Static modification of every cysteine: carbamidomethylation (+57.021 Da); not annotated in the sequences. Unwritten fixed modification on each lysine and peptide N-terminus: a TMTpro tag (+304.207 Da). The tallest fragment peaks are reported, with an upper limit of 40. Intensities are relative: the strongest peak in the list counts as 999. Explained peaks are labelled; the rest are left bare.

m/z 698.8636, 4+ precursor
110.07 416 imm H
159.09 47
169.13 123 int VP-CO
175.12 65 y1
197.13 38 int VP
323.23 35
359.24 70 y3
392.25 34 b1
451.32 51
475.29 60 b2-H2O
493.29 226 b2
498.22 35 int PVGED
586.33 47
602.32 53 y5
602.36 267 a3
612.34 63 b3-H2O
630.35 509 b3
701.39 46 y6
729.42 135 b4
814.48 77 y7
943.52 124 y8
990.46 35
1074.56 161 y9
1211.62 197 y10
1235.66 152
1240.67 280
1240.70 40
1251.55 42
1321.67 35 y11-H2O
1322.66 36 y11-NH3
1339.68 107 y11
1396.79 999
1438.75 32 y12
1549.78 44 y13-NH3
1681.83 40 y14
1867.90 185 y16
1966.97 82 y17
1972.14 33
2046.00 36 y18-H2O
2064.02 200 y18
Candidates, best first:
#1 STHVPVGEDQVQHMELVQDLAR - almost certain
Mods: only the fixed ones
Molecular formula: C113[13C]7H195N33[15N]2O39S
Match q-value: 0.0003
Organism: Rattus norvegicus
Residues the ladder does not order: G7-E8, D9-Q10, Q18-D19, L20-A21

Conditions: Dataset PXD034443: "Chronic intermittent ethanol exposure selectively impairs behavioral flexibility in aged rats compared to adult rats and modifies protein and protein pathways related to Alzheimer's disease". The material is from Rattus norvegicus. Digest: trypsin. The peptides were measured on Q Exactive HF.